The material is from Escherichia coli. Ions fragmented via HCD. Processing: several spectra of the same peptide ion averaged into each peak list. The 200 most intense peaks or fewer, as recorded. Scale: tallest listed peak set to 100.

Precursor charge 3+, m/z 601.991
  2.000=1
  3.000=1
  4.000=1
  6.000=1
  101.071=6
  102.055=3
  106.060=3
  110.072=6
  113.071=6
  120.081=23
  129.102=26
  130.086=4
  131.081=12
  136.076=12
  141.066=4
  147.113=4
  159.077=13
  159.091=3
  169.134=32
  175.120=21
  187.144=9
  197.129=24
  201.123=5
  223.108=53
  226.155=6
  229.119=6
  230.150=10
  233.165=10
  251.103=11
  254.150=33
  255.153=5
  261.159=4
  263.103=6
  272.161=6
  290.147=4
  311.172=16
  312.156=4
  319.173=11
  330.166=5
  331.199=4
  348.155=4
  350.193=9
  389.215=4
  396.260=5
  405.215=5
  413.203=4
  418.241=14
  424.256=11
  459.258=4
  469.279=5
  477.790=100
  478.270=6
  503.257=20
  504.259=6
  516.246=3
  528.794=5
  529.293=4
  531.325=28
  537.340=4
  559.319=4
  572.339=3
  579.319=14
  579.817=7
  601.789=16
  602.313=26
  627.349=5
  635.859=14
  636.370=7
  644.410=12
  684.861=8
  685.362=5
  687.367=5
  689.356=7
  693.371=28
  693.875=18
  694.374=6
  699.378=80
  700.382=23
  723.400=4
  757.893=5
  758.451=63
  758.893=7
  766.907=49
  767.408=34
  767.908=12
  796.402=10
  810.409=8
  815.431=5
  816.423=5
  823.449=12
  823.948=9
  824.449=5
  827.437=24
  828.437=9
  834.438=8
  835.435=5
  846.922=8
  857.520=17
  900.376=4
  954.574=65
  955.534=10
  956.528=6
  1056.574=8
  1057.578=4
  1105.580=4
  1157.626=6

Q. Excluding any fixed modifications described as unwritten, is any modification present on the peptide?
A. No modification to report.

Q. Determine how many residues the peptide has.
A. 16 amino acid residues.

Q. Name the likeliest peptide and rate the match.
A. {"GTIFDLTTKQPVNVDR": "99%"}

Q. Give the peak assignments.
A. 101.071 imm. Q, 120.081 imm. F, 131.081 a2, 141.066 b2-H2O, 159.077 b2, 175.120 y1, 254.150 b3-H2O, 255.153 b3-H2O M+1, 272.161 b3, 290.147 y2, 311.172 int(PVN), 312.156 int(DLT-H2O), 330.166 int(DLT), 331.199 int(TTK), 350.193 y6++, 389.215 y3, 405.215 y7-H2O++, 459.258 int(TTKQ), 478.270 y8++, 503.257 y4, 504.259 y4 M+1, 516.246 b5-H2O, 528.794 y9++, 529.293 y9++ M+1, 579.319 y10++, 579.817 y10++ M+1, 627.349 y11-NH3++, 635.859 y11++, 636.370 y11++ M+1, 684.861 y12-NH3++, 685.362 y12-NH3++ M+1, 693.371 y12++, 693.875 y12++ M+1, 694.374 y12++ M+2, 699.378 y6, 700.382 y6 M+1, 766.907 y13++, 767.408 y13++ M+1, 767.908 y13++ M+2, 810.409 y7-NH3, 815.431 b15++, 823.449 y14++, 823.948 y14++ M+1, 824.449 y14++ M+2, 827.437 y7, 828.437 y7 M+1, 955.534 y8, 956.528 y8 M+1, 1056.574 y9, 1057.578 y9 M+1, 1105.580 b10, 1157.626 y10

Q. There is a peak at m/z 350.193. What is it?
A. Peak m/z 350.193 -> y6++: the last 6 residues (PVNVDR), charge 2+.

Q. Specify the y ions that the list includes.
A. y1, y2, y3, y4, y6, y7, y8, y9, y10, y11, y12, y13 and y14.

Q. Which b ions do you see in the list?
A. b2, b3, b10 and b15.